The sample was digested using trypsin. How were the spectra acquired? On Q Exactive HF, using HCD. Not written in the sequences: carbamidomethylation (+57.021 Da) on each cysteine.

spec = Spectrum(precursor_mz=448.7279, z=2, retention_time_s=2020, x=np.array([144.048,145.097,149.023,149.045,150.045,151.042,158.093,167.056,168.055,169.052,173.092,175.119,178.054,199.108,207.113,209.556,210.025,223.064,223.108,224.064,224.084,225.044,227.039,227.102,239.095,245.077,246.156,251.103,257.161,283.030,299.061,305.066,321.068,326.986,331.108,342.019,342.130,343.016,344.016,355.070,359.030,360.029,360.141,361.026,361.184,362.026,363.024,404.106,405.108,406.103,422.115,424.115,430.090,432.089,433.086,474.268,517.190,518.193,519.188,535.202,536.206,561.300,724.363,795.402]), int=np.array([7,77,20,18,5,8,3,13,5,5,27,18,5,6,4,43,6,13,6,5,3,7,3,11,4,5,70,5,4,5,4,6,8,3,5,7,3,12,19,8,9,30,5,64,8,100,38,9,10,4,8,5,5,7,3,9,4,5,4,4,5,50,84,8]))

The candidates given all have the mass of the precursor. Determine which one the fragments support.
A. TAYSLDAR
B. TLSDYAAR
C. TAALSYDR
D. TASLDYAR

A, i.e. TAYSLDAR. Matched ions (b and y): 8 for A, 3 for B, 4 for C and 5 for D.

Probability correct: 0.99
Peak assignments:
175.119  y1 +R
246.156  y2 +A
361.184  y3 +D
474.268  y4 +L
561.300  y5 +S
724.363  y6 +Y
795.402  y7 +A
173.092  b2 +TA
158.093  y1-NH3
145.097  a2